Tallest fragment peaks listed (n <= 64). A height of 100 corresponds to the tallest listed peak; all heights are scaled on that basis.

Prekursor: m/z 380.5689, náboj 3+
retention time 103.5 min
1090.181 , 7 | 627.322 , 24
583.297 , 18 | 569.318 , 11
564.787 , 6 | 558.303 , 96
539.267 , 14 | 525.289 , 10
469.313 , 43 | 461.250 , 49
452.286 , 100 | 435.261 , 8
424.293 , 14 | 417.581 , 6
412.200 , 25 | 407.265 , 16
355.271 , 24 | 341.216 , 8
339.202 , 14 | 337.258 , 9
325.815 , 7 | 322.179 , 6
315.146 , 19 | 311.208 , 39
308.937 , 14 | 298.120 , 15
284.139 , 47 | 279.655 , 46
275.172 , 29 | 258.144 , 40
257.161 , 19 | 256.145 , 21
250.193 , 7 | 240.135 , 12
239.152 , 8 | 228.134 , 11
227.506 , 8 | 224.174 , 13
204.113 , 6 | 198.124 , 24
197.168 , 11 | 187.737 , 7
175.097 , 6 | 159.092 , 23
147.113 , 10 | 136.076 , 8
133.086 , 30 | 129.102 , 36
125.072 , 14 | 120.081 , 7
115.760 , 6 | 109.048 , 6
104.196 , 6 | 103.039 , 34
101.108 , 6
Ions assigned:
mz,ion
147.11,y1 +K
275.17,y2 +Q
461.25,y3 +W
558.30,y4 +P
279.66,y4++
355.27,b3 +KLI
469.31,b4 +N
129.10,y1-H2O
257.16,y2-H2O
258.14,y2-NH3
224.17,b2-H2O
337.26,b3-H2O
452.29,b4-NH3
101.11,a1
228.13,internal IN
256.15,internal PW-CO
284.14,internal PW
315.15,internal WQ
341.22,internal LIN
412.20,internal PWQ
159.09,imm(W)
Peptide candidates:
#1 KLINLPWQK: 99%
Formula: C55H90N14O12; Explained intensity: 61%; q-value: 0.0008; Organism: Saccharomyces cerevisiae; Observed mass: 1138.685 Da; Residues the ladder does not order: K1-I3

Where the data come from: Species: Saccharomyces cerevisiae. Experimental condition: material: mitochondria. Cleaved with trypsin. The measurements were made on Orbitrap Exploris 480.